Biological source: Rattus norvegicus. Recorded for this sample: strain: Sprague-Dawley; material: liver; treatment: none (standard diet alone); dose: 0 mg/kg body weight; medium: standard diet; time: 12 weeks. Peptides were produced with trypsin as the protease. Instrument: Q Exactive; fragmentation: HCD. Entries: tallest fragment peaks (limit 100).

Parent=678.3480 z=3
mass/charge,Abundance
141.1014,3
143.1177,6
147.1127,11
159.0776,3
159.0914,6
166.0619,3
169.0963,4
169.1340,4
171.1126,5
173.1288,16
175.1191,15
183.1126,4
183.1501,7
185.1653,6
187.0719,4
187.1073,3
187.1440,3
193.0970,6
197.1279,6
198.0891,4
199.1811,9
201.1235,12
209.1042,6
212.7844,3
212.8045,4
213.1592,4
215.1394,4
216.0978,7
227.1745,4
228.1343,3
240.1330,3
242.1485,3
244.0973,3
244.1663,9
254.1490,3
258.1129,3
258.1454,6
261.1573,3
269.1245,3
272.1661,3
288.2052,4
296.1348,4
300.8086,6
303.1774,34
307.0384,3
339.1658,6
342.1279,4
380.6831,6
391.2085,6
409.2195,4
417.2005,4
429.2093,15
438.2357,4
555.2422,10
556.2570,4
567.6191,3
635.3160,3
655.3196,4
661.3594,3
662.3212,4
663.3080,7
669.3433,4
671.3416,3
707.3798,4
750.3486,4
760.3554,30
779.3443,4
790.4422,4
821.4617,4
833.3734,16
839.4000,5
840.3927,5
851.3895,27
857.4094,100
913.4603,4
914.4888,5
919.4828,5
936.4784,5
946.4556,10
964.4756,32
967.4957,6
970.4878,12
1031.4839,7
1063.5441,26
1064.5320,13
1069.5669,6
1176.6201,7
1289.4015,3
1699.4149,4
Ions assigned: 175.12 [y1 +R]; 303.18 [y2 +Q]; 663.31 [y6]; 760.36 [y7 +P]; 380.68 [y7^2]; 857.41 [y8 +P]; 429.21 [y8^2]; 970.49 [y9 +L]; 1069.57 [y10 +V]; 209.10 [b2 +AH]; 296.13 [b3 +S]; 409.22 [b4 +L]; 635.32 [b6 +PE]; 750.35 [b7 +D]; 851.39 [b8 +T]; 964.48 [b9 +L]; 1063.54 [b10 +V]; 1176.62 [b11 +L]; 839.40 [y8-H2O]; 840.39 [y8-NH3]; 391.21 [b4-H2O]; 833.37 [b8-H2O]; 946.46 [b9-H2O]; 936.48 [a9]; 141.10 [int. PA-CO]; 159.08 [int. AS]; 169.10 [int. PA]; 173.13 [int. SL-CO]; 183.11 [int. SL-H2O]; 185.17 [int. LV-CO]; 187.14 [int. TL-CO]; 197.13 [int. TL-H2O]; 201.12 [int. SL]; 213.16 [int. LV]; 215.14 [int. TL]; 342.13 [int. PED]; 555.24 [int. PPASSD]
Candidates, best first:
1. AHSLPEDTLVLPPASSDQR (high)
Elemental formula: C87H141N25O31 | Intensity explained: 66% | Cleavages seen: 13 of 18 | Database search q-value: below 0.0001 | Source protein: 60 kDa lysophospholipase (Aspg, O88202) | Location: 53-71 | Protein's organism: Rattus norvegicus | Measured neutral mass: 2032.022 Da | Residues the ladder does not order: A1-H2, P5-E6, A14-D17